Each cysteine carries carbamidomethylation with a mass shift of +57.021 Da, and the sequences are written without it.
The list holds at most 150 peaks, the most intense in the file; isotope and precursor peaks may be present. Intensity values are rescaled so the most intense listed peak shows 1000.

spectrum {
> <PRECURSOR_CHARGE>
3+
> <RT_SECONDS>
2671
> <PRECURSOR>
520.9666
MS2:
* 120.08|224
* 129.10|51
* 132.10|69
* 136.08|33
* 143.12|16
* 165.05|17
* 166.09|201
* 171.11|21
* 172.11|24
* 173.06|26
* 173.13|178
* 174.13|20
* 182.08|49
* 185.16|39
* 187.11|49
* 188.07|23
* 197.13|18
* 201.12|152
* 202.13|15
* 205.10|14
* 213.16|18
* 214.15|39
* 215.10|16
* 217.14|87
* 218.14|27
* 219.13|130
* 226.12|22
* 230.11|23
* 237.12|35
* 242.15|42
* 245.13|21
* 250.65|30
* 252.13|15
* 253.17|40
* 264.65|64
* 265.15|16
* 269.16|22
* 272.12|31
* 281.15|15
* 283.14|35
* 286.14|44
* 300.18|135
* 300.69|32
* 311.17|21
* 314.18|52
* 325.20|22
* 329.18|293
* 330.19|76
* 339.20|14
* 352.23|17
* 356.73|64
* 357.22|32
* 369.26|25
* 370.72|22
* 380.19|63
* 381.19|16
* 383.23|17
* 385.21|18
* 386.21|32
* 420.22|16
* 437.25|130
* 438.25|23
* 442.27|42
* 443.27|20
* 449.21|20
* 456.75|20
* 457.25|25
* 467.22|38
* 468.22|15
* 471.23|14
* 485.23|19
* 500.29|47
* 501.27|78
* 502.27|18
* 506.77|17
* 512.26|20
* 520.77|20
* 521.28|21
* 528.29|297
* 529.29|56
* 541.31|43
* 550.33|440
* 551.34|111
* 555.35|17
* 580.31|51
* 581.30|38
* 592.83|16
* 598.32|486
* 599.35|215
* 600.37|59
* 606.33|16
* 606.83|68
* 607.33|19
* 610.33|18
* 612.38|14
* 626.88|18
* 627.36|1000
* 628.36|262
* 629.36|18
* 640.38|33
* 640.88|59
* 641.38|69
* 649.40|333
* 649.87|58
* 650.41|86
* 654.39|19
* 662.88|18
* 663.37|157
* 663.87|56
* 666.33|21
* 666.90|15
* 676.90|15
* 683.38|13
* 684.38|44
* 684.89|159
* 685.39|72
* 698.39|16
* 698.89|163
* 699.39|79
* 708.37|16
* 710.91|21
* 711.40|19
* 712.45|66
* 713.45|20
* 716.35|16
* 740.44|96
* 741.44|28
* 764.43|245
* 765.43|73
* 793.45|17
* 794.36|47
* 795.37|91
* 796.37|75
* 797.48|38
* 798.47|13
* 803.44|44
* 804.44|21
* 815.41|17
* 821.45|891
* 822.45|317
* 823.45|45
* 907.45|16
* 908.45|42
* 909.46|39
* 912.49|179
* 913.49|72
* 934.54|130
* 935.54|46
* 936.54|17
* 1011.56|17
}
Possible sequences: {"TQRAAVIGDVIRVY": "99%"}
Monoisotopic mass: 1559.8784 Da | Intensity explained: 53% | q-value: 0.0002 | Species: Homo sapiens | Stretches of unproven order: T1-Q2
Annotated peaks:
m/z 182.08: y1
m/z 281.15: y2
m/z 437.25: y3
m/z 550.33: y4
m/z 649.40: y5
m/z 325.20: y5++
m/z 764.43: y6
m/z 821.45: y7
m/z 934.54: y8
m/z 230.11: b2
m/z 386.21: b3
m/z 457.25: b4
m/z 528.29: b5
m/z 264.65: b5++
m/z 627.36: b6
m/z 314.18: b6++
m/z 740.44: b7
m/z 370.72: b7++
m/z 912.49: b9
m/z 456.75: b9++
m/z 1011.56: b10
m/z 640.88: b12++
m/z 420.22: y3-NH3
m/z 803.44: y7-H2O
m/z 610.33: b6-NH3
m/z 500.29: a5
m/z 712.45: a7
m/z 143.12: int AV-CO
m/z 171.11: int AV
m/z 173.06: int GD
m/z 185.16: int VI-CO
m/z 187.11: int DV-CO
m/z 213.16: int VI
m/z 215.10: int DV
m/z 242.15: int AAV
m/z 272.12: int GDV
m/z 286.14: int IGD
m/z 369.26: int VIR
m/z 385.21: int VIGD
m/z 136.08: imm Y
m/z 265.15: b5++ isotope
m/z 438.25: y3 isotope
m/z 529.29: b5 isotope
m/z 551.34: y4 isotope
m/z 628.36: b6 isotope
m/z 629.36: b6 2nd isotope
m/z 641.38: b12++ isotope
m/z 713.45: a7 isotope
m/z 741.44: b7 isotope
m/z 765.43: y6 isotope
m/z 822.45: y7 isotope
m/z 823.45: y7 2nd isotope
m/z 913.49: b9 isotope
m/z 935.54: y8 isotope
m/z 936.54: y8 2nd isotope

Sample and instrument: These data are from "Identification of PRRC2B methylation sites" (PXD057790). Sample: Homo sapiens. Sample details: strain: HEK 293T; extract: chymotrypsin digest. For digestion, chymotrypsin was used. Fragment spectra were generated by HCD and measured on Q Exactive.